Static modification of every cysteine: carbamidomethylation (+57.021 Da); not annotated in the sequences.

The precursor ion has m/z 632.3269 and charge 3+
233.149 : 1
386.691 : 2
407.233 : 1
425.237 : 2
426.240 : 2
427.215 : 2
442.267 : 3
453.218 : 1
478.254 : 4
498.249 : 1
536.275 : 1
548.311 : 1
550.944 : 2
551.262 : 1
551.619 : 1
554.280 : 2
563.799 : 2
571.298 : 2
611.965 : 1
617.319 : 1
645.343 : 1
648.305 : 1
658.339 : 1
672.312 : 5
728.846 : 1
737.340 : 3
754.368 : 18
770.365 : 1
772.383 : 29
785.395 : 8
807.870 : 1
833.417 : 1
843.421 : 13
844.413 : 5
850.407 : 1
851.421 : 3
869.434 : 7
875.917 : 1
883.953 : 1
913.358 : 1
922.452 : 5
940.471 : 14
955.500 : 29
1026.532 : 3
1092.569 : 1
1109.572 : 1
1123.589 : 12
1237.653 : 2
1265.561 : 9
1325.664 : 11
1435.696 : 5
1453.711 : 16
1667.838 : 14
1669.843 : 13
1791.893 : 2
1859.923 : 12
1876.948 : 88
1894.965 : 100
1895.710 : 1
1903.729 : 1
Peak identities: 386.691 -> b6 2+; 425.237 -> b3-NH3; 442.267 -> b3; 478.254 -> y8 2+; 554.280 -> b4-NH3; 658.339 -> b5; 672.312 -> y5; 754.368 -> b6-H2O; 772.383 -> b6; 785.395 -> y6; 851.421 -> b7-H2O; 869.434 -> b7; 883.953 -> y15 2+; 922.452 -> b8-H2O; 940.471 -> b8; 955.500 -> y8; 1026.532 -> y9; 1092.569 -> b10-H2O; 1123.589 -> y10; 1435.696 -> y13-H2O; 1453.711 -> y13; 1667.838 -> y14; 1894.965 -> precursor
Putative peptide: QVK[hydroxyisobutyryl]ESNPALGIDCLHK (confidence 0.55); none of these (confidence 0.45)
Precursor neutral mass: 1893.959 Da

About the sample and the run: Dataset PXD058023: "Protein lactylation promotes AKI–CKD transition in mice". Sample species: Mus musculus. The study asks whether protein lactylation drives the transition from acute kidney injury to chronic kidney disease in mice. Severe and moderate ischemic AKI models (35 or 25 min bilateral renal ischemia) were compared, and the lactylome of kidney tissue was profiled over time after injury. The sample: material: kidney. Proteolysis: trypsin. MS used: timsTOF Pro. The software merged each recognised isotope cluster into one peak at charge 1.